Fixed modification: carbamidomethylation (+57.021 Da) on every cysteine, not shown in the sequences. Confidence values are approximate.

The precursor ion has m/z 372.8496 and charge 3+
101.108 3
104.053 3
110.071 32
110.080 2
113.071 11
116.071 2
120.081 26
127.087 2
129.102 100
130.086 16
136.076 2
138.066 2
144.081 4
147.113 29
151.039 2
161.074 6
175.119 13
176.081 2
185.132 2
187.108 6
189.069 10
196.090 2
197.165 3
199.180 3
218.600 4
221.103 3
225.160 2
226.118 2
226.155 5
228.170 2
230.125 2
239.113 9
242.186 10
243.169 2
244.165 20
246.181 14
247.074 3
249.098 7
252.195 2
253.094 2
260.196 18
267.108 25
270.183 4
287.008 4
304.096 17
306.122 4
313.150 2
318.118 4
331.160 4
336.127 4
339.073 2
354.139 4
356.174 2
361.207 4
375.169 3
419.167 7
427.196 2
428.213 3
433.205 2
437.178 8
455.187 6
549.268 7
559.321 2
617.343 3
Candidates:
1. HESTLGMDVK	almost certain
PTMs: none | Formula: C46H77N13O17S | Calculated mass: 1115.5281 Da | Precursor mass error: -1.0 ppm | Explained intensity: 57% | Bond coverage: 8 of 9 | Measured neutral mass: 1115.527 Da
Interpreted peaks:
129.102  y1-H2O
110.071  immonium H
147.113  y1
267.108  b2
304.096  internal GMD
130.086  y1-NH3
246.181  y2
239.113  a2
437.178  b4-H2O
549.268  y5
249.098  b2-H2O
455.187  b4
361.207  y3
336.127  b3-H2O
354.139  b3
104.053  immonium M
101.108  immonium K
313.150  b6²⁺
228.170  y2-H2O

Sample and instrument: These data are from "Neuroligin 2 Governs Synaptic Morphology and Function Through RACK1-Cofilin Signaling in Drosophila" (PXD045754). Species sampled: Drosophila melanogaster. Sample conditions: extract: affinity pull-down. Cleavage enzyme: trypsin. Instrument: Q Exactive, HCD.